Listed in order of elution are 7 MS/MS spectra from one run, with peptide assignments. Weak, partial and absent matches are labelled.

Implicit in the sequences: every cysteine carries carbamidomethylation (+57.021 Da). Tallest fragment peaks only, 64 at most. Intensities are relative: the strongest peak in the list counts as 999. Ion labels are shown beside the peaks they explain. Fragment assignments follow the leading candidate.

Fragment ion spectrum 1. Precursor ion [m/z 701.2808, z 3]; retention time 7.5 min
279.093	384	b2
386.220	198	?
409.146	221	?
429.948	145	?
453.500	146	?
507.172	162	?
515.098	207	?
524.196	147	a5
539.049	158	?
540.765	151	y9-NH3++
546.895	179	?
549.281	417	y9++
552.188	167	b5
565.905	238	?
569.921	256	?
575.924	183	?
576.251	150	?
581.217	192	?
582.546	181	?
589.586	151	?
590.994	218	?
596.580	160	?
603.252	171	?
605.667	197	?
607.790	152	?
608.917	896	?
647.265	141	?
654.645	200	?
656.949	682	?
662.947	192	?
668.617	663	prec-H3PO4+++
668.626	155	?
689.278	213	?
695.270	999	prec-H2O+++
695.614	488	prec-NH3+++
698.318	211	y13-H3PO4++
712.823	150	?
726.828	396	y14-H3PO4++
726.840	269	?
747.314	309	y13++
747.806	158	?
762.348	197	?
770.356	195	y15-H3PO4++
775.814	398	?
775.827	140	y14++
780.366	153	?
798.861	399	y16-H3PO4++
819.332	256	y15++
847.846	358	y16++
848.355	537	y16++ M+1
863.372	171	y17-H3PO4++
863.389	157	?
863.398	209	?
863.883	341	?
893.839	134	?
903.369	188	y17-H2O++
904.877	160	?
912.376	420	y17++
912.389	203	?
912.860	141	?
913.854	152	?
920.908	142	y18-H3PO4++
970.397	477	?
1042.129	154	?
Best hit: YDEGSGGS[Phospho]GDEGRDEAHKR (probable, 90%)
Modified residues: phosphorylation on S8; Chemical formula: C79H121N28O38P; Monoisotopic mass: 2100.8134 Da; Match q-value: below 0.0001; Protein: ATP-dependent DNA helicase Q5 (RECQL5, O94762); Protein's organism: Homo sapiens

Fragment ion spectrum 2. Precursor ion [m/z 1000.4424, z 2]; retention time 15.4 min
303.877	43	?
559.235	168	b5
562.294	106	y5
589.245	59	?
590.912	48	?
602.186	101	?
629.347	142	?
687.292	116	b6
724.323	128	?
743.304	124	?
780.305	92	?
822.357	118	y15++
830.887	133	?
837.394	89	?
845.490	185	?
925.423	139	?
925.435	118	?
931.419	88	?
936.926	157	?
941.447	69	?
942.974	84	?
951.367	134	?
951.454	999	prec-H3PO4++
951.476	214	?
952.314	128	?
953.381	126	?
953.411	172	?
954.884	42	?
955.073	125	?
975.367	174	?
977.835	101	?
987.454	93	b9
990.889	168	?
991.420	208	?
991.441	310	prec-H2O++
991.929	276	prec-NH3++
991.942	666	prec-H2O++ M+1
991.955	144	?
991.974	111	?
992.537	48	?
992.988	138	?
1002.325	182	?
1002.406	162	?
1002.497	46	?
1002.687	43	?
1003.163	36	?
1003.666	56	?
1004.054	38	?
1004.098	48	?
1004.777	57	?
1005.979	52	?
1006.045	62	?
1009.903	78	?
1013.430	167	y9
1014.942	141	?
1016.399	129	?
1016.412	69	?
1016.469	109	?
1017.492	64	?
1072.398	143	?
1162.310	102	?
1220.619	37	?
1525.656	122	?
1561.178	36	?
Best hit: EINSDQATQGNIS[Phospho]SDRGK (favoured, 80%); or EINSDQATQGNISS[Phospho]DRGK (outside chance, 5%)
Same sequence; the site is what is uncertain.
Protein: Sister chromatid cohesion protein PDS5 homolog A (PDS5A, Q29RF7); Protein's organism: Homo sapiens

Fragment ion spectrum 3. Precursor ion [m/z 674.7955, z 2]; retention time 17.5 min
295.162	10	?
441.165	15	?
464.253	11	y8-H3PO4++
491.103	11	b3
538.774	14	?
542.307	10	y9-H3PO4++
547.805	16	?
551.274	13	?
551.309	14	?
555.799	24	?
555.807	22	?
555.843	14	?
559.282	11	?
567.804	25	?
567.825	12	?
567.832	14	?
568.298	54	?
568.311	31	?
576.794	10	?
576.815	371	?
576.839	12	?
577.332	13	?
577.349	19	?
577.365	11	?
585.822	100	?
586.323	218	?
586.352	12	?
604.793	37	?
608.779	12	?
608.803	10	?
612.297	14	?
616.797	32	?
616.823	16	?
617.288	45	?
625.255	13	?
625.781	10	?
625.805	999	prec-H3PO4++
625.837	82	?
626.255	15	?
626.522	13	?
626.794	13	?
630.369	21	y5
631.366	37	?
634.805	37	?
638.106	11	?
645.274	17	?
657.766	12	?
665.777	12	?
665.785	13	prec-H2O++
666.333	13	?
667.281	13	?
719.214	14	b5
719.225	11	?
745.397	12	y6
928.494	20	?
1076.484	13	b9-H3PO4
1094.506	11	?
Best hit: S[Phospho]RS[Phospho]IDRGLER (secure, 99%)
Modified residues: phosphorylation on S1 and phosphorylation on S3; Chemical formula: C47H87N19O23P2; Monoisotopic mass: 1347.5697 Da; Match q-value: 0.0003; Protein: Pre-mRNA-splicing factor 38B (PRPF38B, Q5VTL8); Protein's organism: Homo sapiens

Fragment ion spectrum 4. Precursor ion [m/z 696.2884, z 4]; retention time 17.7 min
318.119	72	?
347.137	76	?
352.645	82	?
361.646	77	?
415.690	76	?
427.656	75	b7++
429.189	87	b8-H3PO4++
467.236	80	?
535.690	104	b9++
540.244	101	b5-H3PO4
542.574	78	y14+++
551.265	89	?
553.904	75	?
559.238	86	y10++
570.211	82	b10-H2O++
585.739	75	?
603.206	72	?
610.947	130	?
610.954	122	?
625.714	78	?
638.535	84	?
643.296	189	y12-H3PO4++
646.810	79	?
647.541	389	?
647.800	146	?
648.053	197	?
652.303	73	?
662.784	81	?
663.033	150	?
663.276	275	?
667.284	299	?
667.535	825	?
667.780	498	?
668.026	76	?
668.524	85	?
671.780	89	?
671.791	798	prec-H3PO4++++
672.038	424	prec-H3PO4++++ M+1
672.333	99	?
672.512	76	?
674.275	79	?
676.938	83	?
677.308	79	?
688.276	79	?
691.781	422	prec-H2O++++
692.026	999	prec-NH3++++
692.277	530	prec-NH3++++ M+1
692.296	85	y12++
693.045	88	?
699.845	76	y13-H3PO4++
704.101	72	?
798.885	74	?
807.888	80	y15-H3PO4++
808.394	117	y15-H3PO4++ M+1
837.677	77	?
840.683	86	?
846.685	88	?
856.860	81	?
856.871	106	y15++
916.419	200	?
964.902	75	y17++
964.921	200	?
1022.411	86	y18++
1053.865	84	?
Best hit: QRGS[Phospho]ETDTDSEIHESASDKDSLS[Phospho]K (outside chance, 20%); or QRGS[Phospho]ETDTDSEIHESASDKDS[Phospho]LSK (outside chance, 15%); or QRGS[Phospho]ETDTDSEIHES[Phospho]ASDKDSLSK (outside chance, 15%); or QRGS[Phospho]ETDTDSEIHESAS[Phospho]DKDSLSK (outside chance, 10%)
Same sequence; the site is what is uncertain.

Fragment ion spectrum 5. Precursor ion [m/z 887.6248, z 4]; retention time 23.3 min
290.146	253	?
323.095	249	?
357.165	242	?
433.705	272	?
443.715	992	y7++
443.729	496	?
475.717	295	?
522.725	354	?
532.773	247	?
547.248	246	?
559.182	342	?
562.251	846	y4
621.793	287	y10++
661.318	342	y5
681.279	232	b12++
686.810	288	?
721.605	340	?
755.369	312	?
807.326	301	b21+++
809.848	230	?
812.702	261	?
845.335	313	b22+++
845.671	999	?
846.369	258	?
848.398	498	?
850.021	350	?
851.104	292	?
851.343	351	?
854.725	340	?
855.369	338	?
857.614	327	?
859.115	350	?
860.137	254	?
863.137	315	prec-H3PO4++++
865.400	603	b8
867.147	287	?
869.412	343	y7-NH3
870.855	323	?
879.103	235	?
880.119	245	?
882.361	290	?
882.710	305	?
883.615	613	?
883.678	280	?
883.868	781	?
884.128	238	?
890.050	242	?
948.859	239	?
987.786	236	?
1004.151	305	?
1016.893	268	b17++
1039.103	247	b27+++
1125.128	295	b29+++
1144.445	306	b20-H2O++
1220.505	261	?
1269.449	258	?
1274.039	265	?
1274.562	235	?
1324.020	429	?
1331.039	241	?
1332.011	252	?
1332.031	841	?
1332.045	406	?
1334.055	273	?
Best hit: AAEHDLEVAS[Phospho]EEEQEREGSENNQPQVEEER (probable, 85%)
Modified residues: phosphorylation on S10; Chemical formula: C138H216N43O65P; Monoisotopic mass: 3546.4656 Da; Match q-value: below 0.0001; Protein: Ankyrin repeat domain-containing protein 26 (ANKRD26, Q9UPS8); Protein's organism: Homo sapiens

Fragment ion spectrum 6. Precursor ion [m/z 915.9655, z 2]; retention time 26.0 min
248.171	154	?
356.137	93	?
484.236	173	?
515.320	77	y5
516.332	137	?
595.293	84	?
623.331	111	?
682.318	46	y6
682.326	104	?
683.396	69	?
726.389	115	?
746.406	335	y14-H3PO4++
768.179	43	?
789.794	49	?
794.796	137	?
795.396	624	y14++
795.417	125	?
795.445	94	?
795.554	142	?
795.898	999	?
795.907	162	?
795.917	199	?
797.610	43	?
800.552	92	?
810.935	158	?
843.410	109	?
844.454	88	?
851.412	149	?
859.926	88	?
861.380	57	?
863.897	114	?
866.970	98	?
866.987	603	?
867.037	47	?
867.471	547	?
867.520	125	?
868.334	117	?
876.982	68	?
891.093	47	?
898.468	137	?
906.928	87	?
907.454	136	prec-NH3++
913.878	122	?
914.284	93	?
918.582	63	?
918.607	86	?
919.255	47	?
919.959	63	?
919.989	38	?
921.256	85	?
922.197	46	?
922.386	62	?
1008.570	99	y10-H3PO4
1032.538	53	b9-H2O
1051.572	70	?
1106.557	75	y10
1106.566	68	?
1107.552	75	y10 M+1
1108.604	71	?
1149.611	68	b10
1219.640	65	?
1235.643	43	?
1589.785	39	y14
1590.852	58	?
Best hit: IQPEEKPVEVS[Phospho]PAVTK (probable, 85%)
Modified residues: phosphorylation on S11; Chemical formula: C78H132N19O29P; Monoisotopic mass: 1829.9176 Da; Protein: Spartin (SPART, Q8N0X7); Protein's organism: Homo sapiens

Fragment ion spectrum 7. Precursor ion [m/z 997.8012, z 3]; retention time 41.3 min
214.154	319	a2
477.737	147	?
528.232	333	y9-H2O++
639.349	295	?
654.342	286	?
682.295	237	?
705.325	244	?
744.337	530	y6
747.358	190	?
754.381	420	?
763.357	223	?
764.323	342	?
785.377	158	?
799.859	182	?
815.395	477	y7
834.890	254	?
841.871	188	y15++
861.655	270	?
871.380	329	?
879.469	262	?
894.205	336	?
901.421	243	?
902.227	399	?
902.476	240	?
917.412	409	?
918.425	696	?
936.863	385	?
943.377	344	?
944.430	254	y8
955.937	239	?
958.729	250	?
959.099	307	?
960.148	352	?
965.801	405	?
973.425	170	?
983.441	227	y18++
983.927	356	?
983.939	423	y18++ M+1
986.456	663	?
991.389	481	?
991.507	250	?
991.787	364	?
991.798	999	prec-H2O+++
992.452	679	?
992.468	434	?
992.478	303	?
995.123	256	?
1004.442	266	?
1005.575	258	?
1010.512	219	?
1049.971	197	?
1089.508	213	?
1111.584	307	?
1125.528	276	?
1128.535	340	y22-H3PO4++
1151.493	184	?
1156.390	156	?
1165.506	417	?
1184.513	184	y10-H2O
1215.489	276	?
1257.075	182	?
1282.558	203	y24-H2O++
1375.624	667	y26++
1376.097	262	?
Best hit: QLPALDGSLMGPESPPAQEEEAPVS[Phospho]PHK (probable, 90%)
Modified residues: phosphorylation on S25; Chemical formula: C126H200N33O47PS; Monoisotopic mass: 2990.3733 Da; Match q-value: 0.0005; Protein: Protein KRI1 homolog (KRI1, Q8N9T8); Protein's organism: Homo sapiens

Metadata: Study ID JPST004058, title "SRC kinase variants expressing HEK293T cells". This sample is of Homo sapiens origin. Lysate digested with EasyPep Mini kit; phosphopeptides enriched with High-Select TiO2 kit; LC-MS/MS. Experimental condition: strain: HEK293T; material: cell lysate; extract: TiO2 phosphopeptide enrichment; genotype: GFP only (control). Digest: trypsin.